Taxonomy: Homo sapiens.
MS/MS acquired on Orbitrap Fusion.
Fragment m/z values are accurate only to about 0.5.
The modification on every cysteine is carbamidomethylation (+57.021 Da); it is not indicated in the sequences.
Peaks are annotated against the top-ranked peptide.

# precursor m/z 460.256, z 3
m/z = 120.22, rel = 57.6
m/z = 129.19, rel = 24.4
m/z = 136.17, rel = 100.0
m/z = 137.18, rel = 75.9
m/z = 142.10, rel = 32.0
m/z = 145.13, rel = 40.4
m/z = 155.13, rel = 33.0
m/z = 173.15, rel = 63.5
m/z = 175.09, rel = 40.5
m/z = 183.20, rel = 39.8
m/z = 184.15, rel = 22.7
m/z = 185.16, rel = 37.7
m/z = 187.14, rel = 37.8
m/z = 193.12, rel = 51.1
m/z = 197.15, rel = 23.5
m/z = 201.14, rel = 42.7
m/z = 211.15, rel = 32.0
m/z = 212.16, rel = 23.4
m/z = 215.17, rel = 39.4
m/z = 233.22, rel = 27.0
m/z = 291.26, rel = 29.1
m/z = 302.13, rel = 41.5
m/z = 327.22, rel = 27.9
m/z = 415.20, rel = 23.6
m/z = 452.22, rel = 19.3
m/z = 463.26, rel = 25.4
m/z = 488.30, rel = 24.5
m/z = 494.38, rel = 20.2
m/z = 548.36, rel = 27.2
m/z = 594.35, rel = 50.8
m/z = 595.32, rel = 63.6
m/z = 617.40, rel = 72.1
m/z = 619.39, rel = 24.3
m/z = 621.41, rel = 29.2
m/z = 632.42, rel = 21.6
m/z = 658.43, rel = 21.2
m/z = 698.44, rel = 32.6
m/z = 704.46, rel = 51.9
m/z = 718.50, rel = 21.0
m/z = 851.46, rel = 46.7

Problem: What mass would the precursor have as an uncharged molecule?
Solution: It comes to 1377.746 Da, via (m/z − 1.00728) × 3.

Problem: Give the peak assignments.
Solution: 155.13 y1, 291.26 y2, 617.40 y5, 704.46 y6, 851.46 y7, 215.17 b2, 415.20 b4, 197.15 b2-18, 187.14 a2, 120.22 imm F

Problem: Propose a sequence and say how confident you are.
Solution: ITAEIFSPNDK(+8)K(+8)
Confidence: 0.99
Lower-ranked matches: -

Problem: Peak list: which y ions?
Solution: y1, y2, y5, y6 and y7.